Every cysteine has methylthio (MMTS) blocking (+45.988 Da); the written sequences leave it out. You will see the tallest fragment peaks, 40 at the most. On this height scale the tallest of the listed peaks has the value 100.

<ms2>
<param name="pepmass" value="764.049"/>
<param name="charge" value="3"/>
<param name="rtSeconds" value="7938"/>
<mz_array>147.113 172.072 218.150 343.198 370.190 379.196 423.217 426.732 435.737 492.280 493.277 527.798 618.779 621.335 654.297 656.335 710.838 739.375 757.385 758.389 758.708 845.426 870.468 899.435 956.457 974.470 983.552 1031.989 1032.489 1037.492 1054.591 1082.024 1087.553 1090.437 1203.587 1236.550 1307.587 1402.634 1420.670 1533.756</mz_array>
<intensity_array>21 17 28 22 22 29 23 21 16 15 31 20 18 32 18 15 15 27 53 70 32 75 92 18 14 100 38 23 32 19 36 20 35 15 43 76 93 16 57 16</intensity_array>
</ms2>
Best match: KVDGQQTIIACIESHQFQAK - 0.99
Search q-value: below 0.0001
Protein: F-actin-capping protein subunit alpha-2 (Capza2, P47754)
Residues: 147-166
Taxon: Mus musculus
Precursor neutral mass: 2289.125 Da
Order not fixed by the main ion series: K1-V2, G4-Q6, F17-Q18
Matched peaks:
- 974.470: y8
- 1307.587: y11
- 870.468: b8
- 1236.550: y10
- 845.426: y7
- 758.389: y6
- 1420.670: y12
- 757.385: b7
- 1203.587: b11
- 983.552: b9
- 1054.591: b10
- 1087.553: y9
- 621.335: y5
- 1032.489: y18 2+ isotope
- 493.277: y4
- 379.196: b7 2+
- 218.150: y2
- 739.375: b7-H2O
- 1031.989: y18 2+
- 423.217: y7 2+
- 370.190: b7-H2O 2+
- 343.198: b3
- 426.732: b8-H2O 2+
- 147.113: y1
- 527.798: b10 2+
- 654.297: y11 2+
- 899.435: b16 2+
- 618.779: y10 2+
- 1533.756: y13
- 435.737: b8 2+
- 492.280: b9 2+
- 710.838: y12 2+
- 656.335: b6
- 956.457: y8-H2O

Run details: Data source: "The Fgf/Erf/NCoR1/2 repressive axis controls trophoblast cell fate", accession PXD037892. The sample was sourced from Mus musculus. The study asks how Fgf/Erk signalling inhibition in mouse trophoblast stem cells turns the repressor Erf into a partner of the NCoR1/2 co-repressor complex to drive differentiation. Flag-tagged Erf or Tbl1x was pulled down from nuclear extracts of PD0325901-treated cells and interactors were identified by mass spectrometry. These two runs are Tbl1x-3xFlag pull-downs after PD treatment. The sample: strain: TSGFP trophoblast stem cell line; material: trophoblast stem cells; genotype: Tbl1x-3xFlag overexpression; treatment: PD0325901; dose: 3 µM; extract: anti-FLAG co-immunoprecipitation of nuclear extract, on-bead digest; method: Orbitrap Fusion Lumos. The enzyme used for digestion was trypsin. Which fragmentation method? HCD.